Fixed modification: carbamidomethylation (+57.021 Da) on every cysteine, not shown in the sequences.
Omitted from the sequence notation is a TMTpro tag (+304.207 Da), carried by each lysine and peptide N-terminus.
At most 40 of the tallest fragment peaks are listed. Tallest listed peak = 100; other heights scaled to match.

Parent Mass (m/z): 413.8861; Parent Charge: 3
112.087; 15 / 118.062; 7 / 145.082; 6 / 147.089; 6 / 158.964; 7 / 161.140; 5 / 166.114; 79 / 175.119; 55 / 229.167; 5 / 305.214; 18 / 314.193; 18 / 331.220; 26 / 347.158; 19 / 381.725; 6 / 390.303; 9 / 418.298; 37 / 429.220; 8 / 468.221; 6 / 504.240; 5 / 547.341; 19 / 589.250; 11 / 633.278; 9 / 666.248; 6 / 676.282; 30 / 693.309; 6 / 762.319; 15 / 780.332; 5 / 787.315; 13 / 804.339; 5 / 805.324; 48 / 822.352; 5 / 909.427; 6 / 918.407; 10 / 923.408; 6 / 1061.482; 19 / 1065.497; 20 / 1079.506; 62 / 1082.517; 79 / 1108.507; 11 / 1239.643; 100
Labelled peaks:
175.119,y(1) +R
331.220,y(2) +R
166.114,y(2)(2+)
693.309,y(5) +SCD
347.158,y(5)(2+)
822.352,y(6) +E
418.298,b(1) +L
547.341,b(2) +E
909.427,b(5) +SCD
314.193,y(2)-17
429.220,y(3)-17
589.250,y(4)-17
676.282,y(5)-17
804.339,y(6)-18
805.324,y(6)-17
390.303,a(1)
1239.643,precursor
112.087,R-17 immonium
305.214,tag ion
Sequence: LESCDRR [very high, 98%]
Modifications: only the fixed ones | Chemical formula: C43[13C]7H87N15[15N]2O17S | Monoisotopic mass: 1238.6362 Da | Precursor mass error: +0.2 ppm | Share of listed intensity explained: 62% | Taxon: Rattus norvegicus | Precursor neutral mass: 1238.636 Da | Residues the ladder does not order: S3-D5

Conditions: The origin of the sample is Rattus norvegicus. The sample: material: hippocampus; time: aged (70 weeks old at start); tmt mix: ethanol gavage and water gavage rats; fraction: 18. Protein digestion was performed with trypsin. Instrument used: Q Exactive HF.